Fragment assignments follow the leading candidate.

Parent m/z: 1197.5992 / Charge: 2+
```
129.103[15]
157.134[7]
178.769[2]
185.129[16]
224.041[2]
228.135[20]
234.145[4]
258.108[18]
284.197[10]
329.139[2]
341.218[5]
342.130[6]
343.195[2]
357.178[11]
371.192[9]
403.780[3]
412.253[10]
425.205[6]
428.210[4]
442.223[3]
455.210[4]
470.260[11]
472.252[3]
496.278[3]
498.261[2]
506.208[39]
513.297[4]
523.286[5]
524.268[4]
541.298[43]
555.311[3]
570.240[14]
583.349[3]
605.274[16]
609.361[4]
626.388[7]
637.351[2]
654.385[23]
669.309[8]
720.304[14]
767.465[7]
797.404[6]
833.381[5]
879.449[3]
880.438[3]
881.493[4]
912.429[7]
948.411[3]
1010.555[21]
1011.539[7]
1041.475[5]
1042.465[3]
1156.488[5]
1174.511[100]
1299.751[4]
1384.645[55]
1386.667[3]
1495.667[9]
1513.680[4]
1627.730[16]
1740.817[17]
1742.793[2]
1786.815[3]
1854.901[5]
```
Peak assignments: 506.208 -> y4 | 605.274 -> y5 | 720.304 -> y6 | 833.381 -> y7 | 948.411 -> y8 | 1174.511 -> y10 | 1384.645 -> y12 | 1513.680 -> y13 | 1627.730 -> y14 | 1740.817 -> y15 | 185.129 -> b2 | 284.197 -> b3 | 412.253 -> b4 | 541.298 -> b5 | 654.385 -> b6 | 767.465 -> b7 | 881.493 -> b8 | 1010.555 -> b9 | 1156.488 -> y10-H2O | 1495.667 -> y13-H2O | 523.286 -> b5-H2O | 524.268 -> b5-NH3 | 637.351 -> b6-NH3 | 1299.751 -> b12-H2O | 157.134 -> a2 | 626.388 -> a6 | 228.135 -> internal VQ | 258.108 -> internal QE | 341.218 -> internal LVQ | 342.130 -> internal PED | 343.195 -> internal DVK | 357.178 -> internal VQE | 371.192 -> internal QEI | 455.210 -> internal IPED | 470.260 -> internal LVQE | 570.240 -> internal PEDID | 669.309 -> internal PEDIDV
Best hit: ALVQEILNEPIPEDIDVKDED (0.99)
Molecular formula: C104H168N24O40
Monoisotopic mass: 2393.1850 Da
Backbone bonds with an ion: 14 of 20
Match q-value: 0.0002
Protein's organism: Bacillus subtilis
Precursor neutral mass: 2393.184 Da
Stretches of unproven order: A1-L2, P10-I11, P12-E13, K18-D21

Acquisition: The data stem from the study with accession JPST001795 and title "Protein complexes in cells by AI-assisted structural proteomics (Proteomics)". The sample under study is from Bacillus subtilis subsp. subtilis str. 168. The sample: strain: 168. Digestion: trypsin. The instrument used was Q Exactive.